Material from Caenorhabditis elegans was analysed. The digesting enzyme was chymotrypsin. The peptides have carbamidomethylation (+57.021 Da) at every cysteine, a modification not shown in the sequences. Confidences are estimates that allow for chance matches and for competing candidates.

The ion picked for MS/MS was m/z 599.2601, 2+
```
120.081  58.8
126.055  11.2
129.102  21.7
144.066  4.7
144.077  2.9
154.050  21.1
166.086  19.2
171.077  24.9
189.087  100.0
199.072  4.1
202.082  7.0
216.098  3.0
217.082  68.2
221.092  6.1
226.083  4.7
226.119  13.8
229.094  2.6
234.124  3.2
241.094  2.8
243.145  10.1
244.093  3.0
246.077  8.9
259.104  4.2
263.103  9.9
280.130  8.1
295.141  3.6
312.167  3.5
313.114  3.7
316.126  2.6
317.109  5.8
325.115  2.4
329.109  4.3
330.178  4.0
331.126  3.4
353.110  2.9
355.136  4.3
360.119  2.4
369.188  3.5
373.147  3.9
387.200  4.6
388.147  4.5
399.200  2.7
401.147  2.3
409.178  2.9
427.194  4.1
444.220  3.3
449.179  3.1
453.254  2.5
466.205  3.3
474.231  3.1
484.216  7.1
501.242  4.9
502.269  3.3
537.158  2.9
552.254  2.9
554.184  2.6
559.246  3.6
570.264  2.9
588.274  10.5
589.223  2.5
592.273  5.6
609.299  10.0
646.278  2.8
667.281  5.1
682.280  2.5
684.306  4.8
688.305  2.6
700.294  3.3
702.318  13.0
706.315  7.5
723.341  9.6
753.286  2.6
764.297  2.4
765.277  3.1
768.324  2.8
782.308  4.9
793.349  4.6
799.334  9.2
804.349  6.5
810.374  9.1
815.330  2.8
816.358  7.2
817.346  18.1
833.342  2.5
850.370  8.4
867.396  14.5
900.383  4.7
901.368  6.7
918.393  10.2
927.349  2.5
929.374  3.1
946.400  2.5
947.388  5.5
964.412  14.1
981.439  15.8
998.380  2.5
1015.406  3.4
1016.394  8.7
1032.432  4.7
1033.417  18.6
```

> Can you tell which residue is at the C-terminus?
F (phenylalanine).

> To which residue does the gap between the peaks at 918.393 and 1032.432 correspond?
The residue mass of asparagine (N) is 114.043, which matches the gap of 114.039.

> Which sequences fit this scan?
1. SENGSNKSNNF | 0.99

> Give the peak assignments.
y1 166.09
y2 280.13
y5 609.30
y6 723.34
y7 810.37
y8 867.40
y9 981.44
b2 217.08
b3 331.13
b4 388.15
b6 589.22
b8 804.35
b9 918.39
b10 1032.43
y2-NH3 263.10
y5-NH3 592.27
y6-NH3 706.32
y7-NH3 793.35
y8-NH3 850.37
y9-NH3 964.41
b2-H2O 199.07
b3-H2O 313.11
b7-NH3 700.29
b9-H2O 900.38
b9-NH3 901.37
b10-NH3 1015.41
a2 189.09
internal-SN 202.08
internal-EN-CO 216.10
internal-EN-H2O 226.08
internal-NN 229.09
internal-NGS-H2O 241.09
internal-NK 243.15
internal-EN 244.09
internal-NGS 259.10
internal-SNK-H2O 312.17
internal-SNN 316.13
internal-SNK 330.18
internal-NGSN 373.15
internal-GSNK 387.20
internal-NKSN 444.22
F immonium 120.08

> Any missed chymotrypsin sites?
The peptide contains none.

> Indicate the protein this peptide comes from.
Synaptonemal complex protein 4 (syp-4, Q9N5K3), residues 485 to 495.

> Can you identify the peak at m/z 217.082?
m/z 217.082 = b2; the first 2 residues (SE), charge 1+.